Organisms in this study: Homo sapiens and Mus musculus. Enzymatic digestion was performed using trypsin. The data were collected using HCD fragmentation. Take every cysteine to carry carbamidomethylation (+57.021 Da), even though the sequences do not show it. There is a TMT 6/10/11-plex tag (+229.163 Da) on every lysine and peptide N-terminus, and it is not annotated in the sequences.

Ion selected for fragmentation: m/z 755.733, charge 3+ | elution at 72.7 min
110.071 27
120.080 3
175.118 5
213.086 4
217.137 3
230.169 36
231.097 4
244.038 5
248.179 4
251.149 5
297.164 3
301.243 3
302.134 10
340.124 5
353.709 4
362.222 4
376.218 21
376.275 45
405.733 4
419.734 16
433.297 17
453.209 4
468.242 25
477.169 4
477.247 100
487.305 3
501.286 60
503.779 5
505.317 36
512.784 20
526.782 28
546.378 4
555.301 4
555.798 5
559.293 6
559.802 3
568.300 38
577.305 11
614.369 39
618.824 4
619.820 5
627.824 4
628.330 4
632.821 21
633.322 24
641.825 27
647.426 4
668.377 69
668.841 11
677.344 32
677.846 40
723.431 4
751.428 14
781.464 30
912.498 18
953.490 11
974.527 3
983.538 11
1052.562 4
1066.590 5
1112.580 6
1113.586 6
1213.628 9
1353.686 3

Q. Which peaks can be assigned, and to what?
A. 110.07 H immonium, 213.09 internal TE-H2O, 230.17 intact tag, 231.10 internal TE, 251.15 internal LH, 301.24 a1+, 302.13 internal SDV, 340.12 internal HSD, 376.22 b5++, 376.28 y1+, 419.73 b6++, 453.21 internal DLHS, 468.24 b7-H2O++, 477.25 b7++, 487.31 y2-H2O+, 501.29 b3+, 505.32 y2+, 526.78 b8++, 568.30 b9-H2O++, 577.31 b9++, 614.37 b4+, 632.82 b10-H2O++, 633.32 b10-H2O++ iso1, 641.83 b10++, 668.38 y3+, 677.34 b11++, 677.85 b11++ iso1, 723.43 a5+, 751.43 b5+, 781.46 y4+, 912.50 y5+, 953.49 b7+, 983.54 y6+, 1052.56 b8+, 1112.58 y7+, 1113.59 y7+ iso1, 1213.63 y8+, 1353.69 b11+

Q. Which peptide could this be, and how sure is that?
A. VGDLHSDVTEAMLYEK (confident)

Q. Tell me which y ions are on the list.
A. y1, y2, y3, y4, y5, y6, y7 and y8.

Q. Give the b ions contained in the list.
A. b3, b4, b5, b6, b7, b8, b9, b10 and b11.